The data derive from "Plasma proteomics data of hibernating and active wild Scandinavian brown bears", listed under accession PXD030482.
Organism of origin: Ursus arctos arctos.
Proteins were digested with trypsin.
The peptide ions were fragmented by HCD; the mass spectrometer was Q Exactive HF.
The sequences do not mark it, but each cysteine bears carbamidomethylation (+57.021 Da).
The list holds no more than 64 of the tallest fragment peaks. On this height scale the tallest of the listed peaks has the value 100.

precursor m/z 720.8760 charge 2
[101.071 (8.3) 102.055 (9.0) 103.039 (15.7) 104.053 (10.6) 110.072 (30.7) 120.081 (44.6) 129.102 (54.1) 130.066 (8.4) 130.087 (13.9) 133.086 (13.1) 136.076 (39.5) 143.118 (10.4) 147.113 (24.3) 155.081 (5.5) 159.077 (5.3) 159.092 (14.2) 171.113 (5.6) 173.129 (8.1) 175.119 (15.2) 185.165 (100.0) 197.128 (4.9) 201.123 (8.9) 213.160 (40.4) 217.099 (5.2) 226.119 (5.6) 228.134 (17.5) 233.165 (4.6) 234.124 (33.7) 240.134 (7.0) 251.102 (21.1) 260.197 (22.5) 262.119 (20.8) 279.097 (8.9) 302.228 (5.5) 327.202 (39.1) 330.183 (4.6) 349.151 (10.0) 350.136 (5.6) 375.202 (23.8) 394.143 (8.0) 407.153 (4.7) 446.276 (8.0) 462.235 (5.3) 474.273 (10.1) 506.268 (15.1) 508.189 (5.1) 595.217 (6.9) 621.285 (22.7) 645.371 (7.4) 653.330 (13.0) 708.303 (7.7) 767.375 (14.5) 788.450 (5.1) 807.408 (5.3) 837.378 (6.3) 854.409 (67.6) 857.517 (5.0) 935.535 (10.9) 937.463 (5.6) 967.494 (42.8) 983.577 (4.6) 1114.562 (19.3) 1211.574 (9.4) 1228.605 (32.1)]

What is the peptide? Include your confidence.
VINFLSNFMDLK
Certainty: strong

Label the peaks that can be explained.
147.11  y1+
260.20  y2+
506.27  y4+
653.33  y5+
767.38  y6+
854.41  y7+
967.49  y8+
1114.56  y9+
1228.61  y10+
213.16  b2+
327.20  b3+
474.27  b4+
129.10  y1-H2O+
130.09  y1-NH3+
837.38  y7-NH3+
1211.57  y10-NH3+
185.17  a2+
446.28  a4+
173.13  internal LS-CO
201.12  internal LS
228.13  internal IN
234.12  internal NF-CO
262.12  internal NF
349.15  internal SNF
375.20  internal INF
394.14  internal FMD
462.24  internal NFLS
508.19  internal NFMD
104.05  imm(M)
120.08  imm(F)

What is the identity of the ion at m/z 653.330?
For m/z 653.330, the assignment is y5+: the last 5 residues (FMDLK), charge 1+.

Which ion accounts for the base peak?
The ion a2+ gives the peak at m/z 185.165; it corresponds to the first 2 residues (VI), charge 1+, minus CO.